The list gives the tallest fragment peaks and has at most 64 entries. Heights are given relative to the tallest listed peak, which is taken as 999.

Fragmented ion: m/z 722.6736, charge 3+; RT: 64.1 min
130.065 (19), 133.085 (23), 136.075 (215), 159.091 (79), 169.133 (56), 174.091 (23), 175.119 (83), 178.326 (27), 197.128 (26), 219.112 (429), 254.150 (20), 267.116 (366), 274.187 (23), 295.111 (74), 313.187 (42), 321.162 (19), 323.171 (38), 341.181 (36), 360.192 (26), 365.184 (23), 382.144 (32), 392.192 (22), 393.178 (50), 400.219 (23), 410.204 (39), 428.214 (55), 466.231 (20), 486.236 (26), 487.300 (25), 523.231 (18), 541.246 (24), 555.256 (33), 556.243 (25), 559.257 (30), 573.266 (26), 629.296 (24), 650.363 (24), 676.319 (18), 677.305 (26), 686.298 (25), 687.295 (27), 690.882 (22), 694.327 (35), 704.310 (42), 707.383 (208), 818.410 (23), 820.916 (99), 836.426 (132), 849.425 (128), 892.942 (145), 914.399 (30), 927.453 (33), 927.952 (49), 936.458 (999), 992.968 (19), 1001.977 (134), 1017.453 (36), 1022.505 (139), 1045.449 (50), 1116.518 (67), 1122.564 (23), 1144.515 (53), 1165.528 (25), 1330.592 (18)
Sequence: not identified

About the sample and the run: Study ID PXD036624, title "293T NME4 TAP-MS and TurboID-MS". In terms of species, the sample is from Homo sapiens. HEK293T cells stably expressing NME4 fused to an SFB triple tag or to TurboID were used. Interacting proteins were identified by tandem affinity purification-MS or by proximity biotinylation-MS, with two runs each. Conditions of this sample: strain: HEK293T; material: cells; treatment: bait: NME4. Digestion: trypsin. Measured on Q Exactive HF (HCD).